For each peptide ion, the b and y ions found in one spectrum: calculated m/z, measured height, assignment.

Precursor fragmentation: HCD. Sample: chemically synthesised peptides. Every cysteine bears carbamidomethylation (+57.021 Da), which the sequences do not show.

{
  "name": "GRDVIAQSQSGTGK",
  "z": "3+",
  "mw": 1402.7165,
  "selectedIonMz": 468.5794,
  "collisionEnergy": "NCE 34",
  "mzs": [147.113, 204.134, 214.130, 271.158, 305.182, 306.677, 329.157, 362.203, 414.222, 428.225, 449.235, 541.309, 577.294, 612.346, 664.326, 740.405, 792.385, 827.437, 863.422],
  "intensities": [83, 241, 35, 12, 162, 43, 364, 283, 10, 961, 667, 1000, 128, 709, 670, 206, 81, 32, 72],
  "label": ["y1", "y2", "b2", "b5 2+", "y3", "b6 2+", "b3", "y4", "b8 2+", "b4", "y5", "b5", "y6", "b6", "y7", "b7", "y8", "b8", "y9"]
}

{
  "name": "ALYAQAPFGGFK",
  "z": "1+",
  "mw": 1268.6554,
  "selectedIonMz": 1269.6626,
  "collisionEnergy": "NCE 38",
  "mzs": [147.113, 185.128, 294.181, 348.192, 351.203, 408.224, 419.229, 555.293, 652.345, 723.382],
  "intensities": [150, 266, 175, 608, 281, 635, 135, 362, 1000, 160],
  "label": ["y1", "b2", "y2", "b3", "y3", "y4", "b4", "y5", "y6", "y7"]
}

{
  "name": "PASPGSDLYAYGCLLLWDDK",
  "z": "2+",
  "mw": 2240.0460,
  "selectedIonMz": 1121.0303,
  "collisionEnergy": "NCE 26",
  "mzs": [147.113, 169.097, 256.129, 262.140, 377.167, 410.203, 497.235, 563.246, 612.262, 676.330, 677.329, 725.346, 789.414, 888.410, 902.498, 959.447, 993.469, 1036.985, 1062.529, 1072.504, 1119.550, 1282.614, 1339.562, 1353.651, 1452.646, 1516.714, 1565.730, 1629.798, 1678.815, 1744.825, 1864.894],
  "intensities": [48, 46, 153, 136, 155, 14, 27, 307, 137, 162, 35, 98, 76, 122, 50, 126, 1000, 394, 48, 19, 251, 186, 11, 192, 15, 109, 33, 54, 31, 12, 14],
  "label": ["y1", "b2", "b3", "y2", "y3", "b5", "b6", "y4", "b7", "y5", "y11 2+", "b8", "y6", "b9", "y7", "b10", "y17 2+", "y18 2+", "y8", "y19 2+", "y9", "y10", "b13", "y11", "b14", "y12", "b15", "y13", "b16", "y14", "b17"]
}

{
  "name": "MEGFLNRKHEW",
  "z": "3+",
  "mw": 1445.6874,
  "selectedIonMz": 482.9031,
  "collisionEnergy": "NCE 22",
  "mzs": [205.097, 261.090, 318.112, 491.764, 565.299, 593.809, 621.806, 658.331],
  "intensities": [138, 193, 24, 36, 33, 1000, 156, 837],
  "label": ["y1", "b2", "b3", "y7 2+", "y8 2+", "y9 2+", "b10 2+", "y10 2+"]
}

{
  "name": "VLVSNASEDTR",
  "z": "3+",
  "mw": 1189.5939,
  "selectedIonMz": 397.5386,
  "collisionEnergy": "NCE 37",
  "mzs": [175.119, 213.160, 276.167, 391.194, 520.236, 607.268],
  "intensities": [735, 1000, 404, 418, 345, 243],
  "label": ["y1", "b2", "y2", "y3", "y4", "y5"]
}

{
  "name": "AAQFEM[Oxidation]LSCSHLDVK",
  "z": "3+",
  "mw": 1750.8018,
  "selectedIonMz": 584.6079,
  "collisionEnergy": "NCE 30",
  "mzs": [143.081, 147.113, 246.181, 271.140, 349.695, 361.208, 418.208, 429.711, 473.227, 474.292, 529.769, 603.286, 611.351, 667.808, 698.383, 741.342, 803.355, 805.371, 840.890, 858.414, 945.446, 1058.530, 1205.565, 1334.608],
  "intensities": [453, 350, 1000, 269, 17, 165, 26, 57, 199, 95, 159, 292, 63, 205, 190, 586, 48, 109, 25, 173, 414, 192, 52, 16],
  "label": ["b2", "y1", "y2", "b3", "y6 2+", "y3", "b4", "y7 2+", "y8 2+", "y4", "y9 2+", "y10 2+", "y5", "y11 2+", "y6", "y12 2+", "b14 2+", "y13 2+", "y14 2+", "y7", "y8", "y9", "y10", "y11"]
}

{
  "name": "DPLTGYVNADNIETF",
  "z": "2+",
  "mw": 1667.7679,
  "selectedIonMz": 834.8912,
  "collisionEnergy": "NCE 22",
  "mzs": [166.086, 267.134, 326.171, 396.177, 427.219, 746.372, 1160.522, 1273.606, 1402.649],
  "intensities": [370, 1000, 145, 236, 140, 131, 386, 367, 245],
  "label": ["y1", "y2", "b3", "y3", "b4", "b7", "b11", "b12", "b13"]
}